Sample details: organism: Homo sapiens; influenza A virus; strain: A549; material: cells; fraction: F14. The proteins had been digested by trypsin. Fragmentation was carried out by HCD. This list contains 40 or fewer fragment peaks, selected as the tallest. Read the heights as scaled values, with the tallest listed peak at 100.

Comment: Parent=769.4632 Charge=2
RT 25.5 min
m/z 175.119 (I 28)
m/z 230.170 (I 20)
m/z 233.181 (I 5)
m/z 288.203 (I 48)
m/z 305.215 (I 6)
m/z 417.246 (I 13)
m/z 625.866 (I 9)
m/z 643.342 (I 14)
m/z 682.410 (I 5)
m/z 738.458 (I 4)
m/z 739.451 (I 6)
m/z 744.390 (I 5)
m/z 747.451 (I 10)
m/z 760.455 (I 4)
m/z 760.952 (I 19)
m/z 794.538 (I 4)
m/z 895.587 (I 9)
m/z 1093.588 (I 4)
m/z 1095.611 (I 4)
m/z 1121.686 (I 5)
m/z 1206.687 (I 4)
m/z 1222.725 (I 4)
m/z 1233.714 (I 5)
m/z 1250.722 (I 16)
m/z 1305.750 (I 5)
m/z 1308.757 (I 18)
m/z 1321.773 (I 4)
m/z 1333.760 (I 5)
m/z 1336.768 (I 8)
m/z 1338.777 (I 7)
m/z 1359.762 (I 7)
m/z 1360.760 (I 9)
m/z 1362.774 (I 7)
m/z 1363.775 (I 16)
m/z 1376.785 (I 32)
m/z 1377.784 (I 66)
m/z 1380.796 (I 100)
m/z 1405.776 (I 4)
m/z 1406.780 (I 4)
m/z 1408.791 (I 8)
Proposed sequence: (tmtpro)-GK(tmtpro)TPEEIR
Confidence: very high, 98%
Modified residues: a TMTpro tag on the N-terminus and a TMTpro tag on K2 | Backbone bonds with an ion: 5 of 7 | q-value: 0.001 | Source protein: S-phase kinase-associated protein 1 (SKP1, P63208) | Stretches of unproven order: G1-K2, P4-E5
Ions assigned: 175.119 y1 | 288.203 y2 | 417.246 y3 | 643.342 y5 | 744.390 y6 | 794.538 b2 | 895.587 b3 | 1121.686 b5 | 1250.722 b6 | 625.866 b6(2+) | 682.410 b7(2+) | 1222.725 a6 | 760.455 prec-H2O(2+) | 760.952 prec-NH3(2+) | 305.215 whole tag